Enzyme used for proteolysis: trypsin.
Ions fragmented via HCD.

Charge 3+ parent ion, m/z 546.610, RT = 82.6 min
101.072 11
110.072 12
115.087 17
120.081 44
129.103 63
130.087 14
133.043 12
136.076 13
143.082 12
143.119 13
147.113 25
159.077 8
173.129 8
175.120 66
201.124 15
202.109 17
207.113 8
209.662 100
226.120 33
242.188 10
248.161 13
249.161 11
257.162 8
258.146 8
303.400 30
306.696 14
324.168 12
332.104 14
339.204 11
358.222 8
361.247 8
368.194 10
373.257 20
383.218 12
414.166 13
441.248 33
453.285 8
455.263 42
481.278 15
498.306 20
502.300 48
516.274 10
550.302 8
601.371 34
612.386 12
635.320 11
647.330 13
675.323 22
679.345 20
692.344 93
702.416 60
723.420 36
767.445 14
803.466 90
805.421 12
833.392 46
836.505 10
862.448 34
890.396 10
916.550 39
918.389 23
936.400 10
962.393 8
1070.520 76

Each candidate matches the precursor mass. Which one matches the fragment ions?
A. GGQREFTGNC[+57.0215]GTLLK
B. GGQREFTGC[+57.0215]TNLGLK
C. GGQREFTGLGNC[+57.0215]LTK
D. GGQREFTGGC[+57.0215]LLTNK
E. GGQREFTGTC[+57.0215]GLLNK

Candidate C: GGQREFTGLGNC[+57.0215]LTK. Match counts for b and y ions: 5 for A, 5 for B, 9 for C, 6 for D and 5 for E.

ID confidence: confident
Peak assignments:
101.072  imm. Q
120.081  imm. F
129.103  y1-H2O
130.087  y1-NH3
133.043  imm. C(cam)
147.113  y1
248.161  y2
332.104  GNC[+57.0215] internal
361.247  y3
635.320  y5
647.330  a6
675.323  b6
692.344  y6
805.421  y7
833.392  b8
862.448  y8
Another precursor seems to contribute: LKAANPQITTVEVVR, 3+, precursor 546.99. Ions: y1 175.120, b2 242.188, y3 373.257, b5 498.306, y4 502.300, y5 601.371, y6 702.416, b7 723.420, y7 803.466, b8 836.505, y8 916.550